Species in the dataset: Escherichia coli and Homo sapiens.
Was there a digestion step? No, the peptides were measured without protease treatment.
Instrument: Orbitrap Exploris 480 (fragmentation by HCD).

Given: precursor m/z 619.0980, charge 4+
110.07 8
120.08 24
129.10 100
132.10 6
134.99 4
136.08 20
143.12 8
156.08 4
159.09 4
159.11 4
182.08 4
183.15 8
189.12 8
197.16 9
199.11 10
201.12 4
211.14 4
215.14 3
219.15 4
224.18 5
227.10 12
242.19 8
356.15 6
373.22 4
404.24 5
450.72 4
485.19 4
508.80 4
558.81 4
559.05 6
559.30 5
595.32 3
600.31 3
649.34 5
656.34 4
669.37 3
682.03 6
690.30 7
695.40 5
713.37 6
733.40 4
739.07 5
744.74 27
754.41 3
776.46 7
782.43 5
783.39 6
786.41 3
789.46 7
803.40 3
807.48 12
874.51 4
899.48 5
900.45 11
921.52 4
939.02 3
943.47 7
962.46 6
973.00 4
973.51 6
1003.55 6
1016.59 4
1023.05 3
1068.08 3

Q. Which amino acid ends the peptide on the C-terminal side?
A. Leucine or isoleucine [L/I].

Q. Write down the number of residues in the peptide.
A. The peptide is 22 residues long.

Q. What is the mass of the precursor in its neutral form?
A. Multiplying (m/z − 1.00728) by 4 gives a neutral mass of 2472.363 Da.

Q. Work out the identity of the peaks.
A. 120.08 -> imm. F, 132.10 -> y1, 189.12 -> y2, 224.18 -> b2-H2O, 242.19 -> b2, 356.15 -> int PEE, 373.22 -> int PFK, 404.24 -> y7²⁺, 485.19 -> int PEEE, 558.81 -> y20⁴⁺, 559.05 -> y20⁴⁺ M+1, 559.30 -> y20⁴⁺ M+2, 656.34 -> b12²⁺, 669.37 -> y18³⁺, 744.74 -> y20³⁺, 782.43 -> y21³⁺, 783.39 -> b7, 789.46 -> y14²⁺, 807.48 -> y7, 874.51 -> y16²⁺, 921.52 -> y8, 939.02 -> y17²⁺, 1003.55 -> y18²⁺, 1068.08 -> y19²⁺

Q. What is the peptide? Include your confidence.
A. {"KLPEEEGLGEKTKLNPFKFVGL": "99%"}